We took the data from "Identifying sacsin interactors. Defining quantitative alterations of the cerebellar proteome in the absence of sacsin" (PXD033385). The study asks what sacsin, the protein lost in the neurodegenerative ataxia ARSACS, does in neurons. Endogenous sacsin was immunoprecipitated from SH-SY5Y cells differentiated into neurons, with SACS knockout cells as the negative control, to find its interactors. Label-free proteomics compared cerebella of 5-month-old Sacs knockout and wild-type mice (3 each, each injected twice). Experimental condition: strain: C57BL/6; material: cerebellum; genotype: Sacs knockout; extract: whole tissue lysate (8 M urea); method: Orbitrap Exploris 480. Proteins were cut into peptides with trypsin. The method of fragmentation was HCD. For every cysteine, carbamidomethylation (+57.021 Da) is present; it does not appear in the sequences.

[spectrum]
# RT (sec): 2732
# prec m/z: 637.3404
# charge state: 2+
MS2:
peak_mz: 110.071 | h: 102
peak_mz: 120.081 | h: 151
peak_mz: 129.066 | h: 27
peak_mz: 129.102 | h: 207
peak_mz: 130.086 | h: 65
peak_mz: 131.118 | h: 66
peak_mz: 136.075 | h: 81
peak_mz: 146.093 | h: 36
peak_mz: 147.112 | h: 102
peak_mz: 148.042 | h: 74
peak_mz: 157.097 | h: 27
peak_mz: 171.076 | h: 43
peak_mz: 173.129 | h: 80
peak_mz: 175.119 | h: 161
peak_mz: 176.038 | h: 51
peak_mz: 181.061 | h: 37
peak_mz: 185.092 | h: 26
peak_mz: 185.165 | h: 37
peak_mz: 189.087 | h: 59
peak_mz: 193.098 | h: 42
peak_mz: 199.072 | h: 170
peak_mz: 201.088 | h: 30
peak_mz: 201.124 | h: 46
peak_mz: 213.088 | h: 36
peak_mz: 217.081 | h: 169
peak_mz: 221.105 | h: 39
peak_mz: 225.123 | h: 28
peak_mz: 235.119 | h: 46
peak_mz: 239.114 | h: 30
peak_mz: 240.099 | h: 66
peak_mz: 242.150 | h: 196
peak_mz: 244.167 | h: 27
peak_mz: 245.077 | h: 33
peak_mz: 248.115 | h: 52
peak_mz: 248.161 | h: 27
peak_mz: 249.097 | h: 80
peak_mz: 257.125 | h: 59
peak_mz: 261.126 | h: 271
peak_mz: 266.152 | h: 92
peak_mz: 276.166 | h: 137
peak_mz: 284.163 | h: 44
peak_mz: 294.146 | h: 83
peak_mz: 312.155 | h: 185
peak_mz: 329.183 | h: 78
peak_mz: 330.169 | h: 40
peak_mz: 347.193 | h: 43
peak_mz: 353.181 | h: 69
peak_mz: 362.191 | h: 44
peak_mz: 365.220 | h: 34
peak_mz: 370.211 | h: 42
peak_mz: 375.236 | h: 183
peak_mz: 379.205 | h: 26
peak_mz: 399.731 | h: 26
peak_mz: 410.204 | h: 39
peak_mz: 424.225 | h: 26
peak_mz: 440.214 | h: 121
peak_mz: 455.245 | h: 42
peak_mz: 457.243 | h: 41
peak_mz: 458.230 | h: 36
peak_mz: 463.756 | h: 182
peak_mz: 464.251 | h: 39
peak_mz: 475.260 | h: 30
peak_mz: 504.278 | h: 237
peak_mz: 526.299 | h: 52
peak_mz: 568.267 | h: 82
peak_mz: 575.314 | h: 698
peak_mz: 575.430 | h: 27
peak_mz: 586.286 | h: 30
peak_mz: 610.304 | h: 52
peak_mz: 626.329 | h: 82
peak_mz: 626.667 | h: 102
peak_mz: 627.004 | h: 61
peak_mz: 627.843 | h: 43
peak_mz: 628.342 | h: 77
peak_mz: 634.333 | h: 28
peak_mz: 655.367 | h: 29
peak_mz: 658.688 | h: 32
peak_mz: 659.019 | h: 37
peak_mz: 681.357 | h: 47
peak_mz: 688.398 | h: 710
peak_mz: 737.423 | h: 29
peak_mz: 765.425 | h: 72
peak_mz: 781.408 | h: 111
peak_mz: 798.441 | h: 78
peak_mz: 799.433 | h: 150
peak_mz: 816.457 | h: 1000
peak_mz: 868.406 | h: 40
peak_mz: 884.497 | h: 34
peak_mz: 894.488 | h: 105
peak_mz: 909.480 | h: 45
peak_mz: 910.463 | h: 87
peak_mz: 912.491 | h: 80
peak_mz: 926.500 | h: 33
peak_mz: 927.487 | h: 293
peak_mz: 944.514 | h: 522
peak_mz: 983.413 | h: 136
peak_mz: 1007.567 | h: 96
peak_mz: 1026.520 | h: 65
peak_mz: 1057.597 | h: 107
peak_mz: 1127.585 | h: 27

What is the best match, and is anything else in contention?
1. ESLQQLAEVTR | confident

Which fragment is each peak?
{"int(SL-CO)": 173.13, "y1": 175.12, "a2": 189.09, "b2-H2O": 199.07, "int(AE)": 201.09, "int(SL)": 201.12, "b2": 217.08, "int(LQ)": 242.15, "int(QQ)": 257.13, "y2": 276.17, "b3-H2O": 312.16, "int(SLQ)": 329.18, "b3": 330.17, "int(LQQ)": 370.21, "y3": 375.24, "y7-H2O(2+)": 399.73, "b4-H2O": 440.21, "int(SLQQ)": 457.24, "y8-H2O(2+)": 463.76, "y8-NH3(2+)": 464.25, "y4": 504.28, "b5-H2O": 568.27, "y5": 575.31, "b5": 586.29, "b6-H2O": 681.36, "y6": 688.40, "y7-H2O": 798.44, "y7-NH3": 799.43, "y7": 816.46, "y8-H2O": 926.50, "y8-NH3": 927.49, "y8": 944.51, "y9": 1057.60}

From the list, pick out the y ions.
y1, y2, y3, y4, y5, y6, y7, y8 and y9.

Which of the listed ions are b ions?
b2, b3 and b5.